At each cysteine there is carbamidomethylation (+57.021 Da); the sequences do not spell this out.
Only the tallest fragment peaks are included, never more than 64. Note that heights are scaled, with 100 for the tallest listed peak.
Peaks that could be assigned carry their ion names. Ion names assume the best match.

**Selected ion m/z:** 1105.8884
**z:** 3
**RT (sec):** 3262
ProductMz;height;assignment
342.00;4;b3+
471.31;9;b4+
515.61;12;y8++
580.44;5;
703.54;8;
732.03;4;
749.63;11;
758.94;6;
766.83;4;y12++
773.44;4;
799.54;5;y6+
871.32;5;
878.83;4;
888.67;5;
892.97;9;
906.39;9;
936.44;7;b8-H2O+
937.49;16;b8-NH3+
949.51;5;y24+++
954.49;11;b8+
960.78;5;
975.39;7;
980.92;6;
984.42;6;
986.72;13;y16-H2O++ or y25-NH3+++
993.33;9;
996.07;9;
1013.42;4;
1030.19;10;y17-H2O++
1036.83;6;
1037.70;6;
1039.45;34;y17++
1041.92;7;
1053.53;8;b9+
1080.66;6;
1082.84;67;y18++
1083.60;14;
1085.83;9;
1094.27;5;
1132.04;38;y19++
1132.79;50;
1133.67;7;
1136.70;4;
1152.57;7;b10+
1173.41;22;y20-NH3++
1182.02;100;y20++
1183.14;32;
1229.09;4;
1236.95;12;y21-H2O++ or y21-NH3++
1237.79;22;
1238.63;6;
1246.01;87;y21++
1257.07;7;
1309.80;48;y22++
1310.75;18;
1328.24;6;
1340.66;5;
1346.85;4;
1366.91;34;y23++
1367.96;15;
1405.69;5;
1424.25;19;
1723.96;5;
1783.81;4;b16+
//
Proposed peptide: (-17.03)-QTEELNKQVVSSSEQLQSCQTEIIELRR
How sure: 0.90
Mods: cyclisation to pyroglutamate on the N-terminus; Error: +0.6 ppm; Explained intensity: 60%; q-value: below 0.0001; Observed mass: 3314.643 Da; Residues the ladder does not order: Q1-E3, S12-L16, Q17-Q20, T21-E22, I23-R28

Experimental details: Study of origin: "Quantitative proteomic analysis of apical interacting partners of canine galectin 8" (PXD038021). Sampled organism(s): Canis lupus familiaris. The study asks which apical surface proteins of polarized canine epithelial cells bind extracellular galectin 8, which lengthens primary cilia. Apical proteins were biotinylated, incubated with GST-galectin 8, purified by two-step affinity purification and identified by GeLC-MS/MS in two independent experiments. Conditions of this sample: treatment: GST-galectin 8 pull-down; extract: apical biotinylation and two-step affinity purification. The proteins underwent trypsin digestion. The measurements used LTQ Orbitrap Elite as the mass spectrometer and CID for fragmentation. Expect fragment mass errors of up to 0.5 m/z.